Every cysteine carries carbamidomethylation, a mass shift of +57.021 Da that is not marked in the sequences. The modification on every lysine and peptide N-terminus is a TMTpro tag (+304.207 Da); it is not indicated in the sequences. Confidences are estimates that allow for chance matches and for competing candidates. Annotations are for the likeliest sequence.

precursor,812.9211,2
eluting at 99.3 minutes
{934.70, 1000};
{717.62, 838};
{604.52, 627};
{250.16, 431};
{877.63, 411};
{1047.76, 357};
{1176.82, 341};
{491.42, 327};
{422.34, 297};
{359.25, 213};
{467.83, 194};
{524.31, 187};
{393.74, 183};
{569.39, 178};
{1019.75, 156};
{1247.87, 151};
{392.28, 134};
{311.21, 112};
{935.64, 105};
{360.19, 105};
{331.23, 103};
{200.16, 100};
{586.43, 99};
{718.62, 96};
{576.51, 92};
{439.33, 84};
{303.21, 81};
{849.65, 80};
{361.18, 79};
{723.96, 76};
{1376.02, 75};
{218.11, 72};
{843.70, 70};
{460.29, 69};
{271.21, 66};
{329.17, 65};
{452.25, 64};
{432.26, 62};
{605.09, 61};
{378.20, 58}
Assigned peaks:
| m/z | ion |
|---|---|
| 250.16 | y2 +AC |
| 378.20 | y3 +Q |
| 392.28 | b1 +S |
| 491.42 | b2 +V |
| 604.52 | b3 +L |
| 717.62 | b4 +L |
| 877.63 | b5 +C |
| 934.70 | b6 +G |
| 1047.76 | b7 +I |
| 1176.82 | b8 +E |
| 1247.87 | b9 +A |
| 1376.02 | b10 +Q |
| 432.26 | y4-NH3 |
| 586.43 | b3-H2O |
| 576.51 | a3 |
| 849.65 | a5 |
| 1019.75 | a7 |
| 718.62 | b4 isotope |
| 935.64 | b6 isotope |
Top candidate: SVLLCGIEAQAC, almost certain, 99%
Molecular formula: C62[13C]7H118N16[15N]2O22S2; Monoisotopic mass: 1623.8285 Da; Bond coverage: 10 of 11; Protein match: Isochorismatase domain-containing protein 2 (ISOC2, Q96AB3); Location: 103-114; Neutral mass: 1623.828 Da; Stretches of unproven order: A11-C12

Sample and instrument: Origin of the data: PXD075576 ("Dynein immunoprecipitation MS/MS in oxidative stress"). Sampled organism(s): Homo sapiens. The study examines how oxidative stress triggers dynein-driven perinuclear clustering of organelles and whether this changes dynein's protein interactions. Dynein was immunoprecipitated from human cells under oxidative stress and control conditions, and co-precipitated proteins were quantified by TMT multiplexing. Proteolysis: trypsin. Spectra were acquired by HCD fragmentation; the instrument was Orbitrap Eclipse. Fragment tolerance: 0.5 m/z.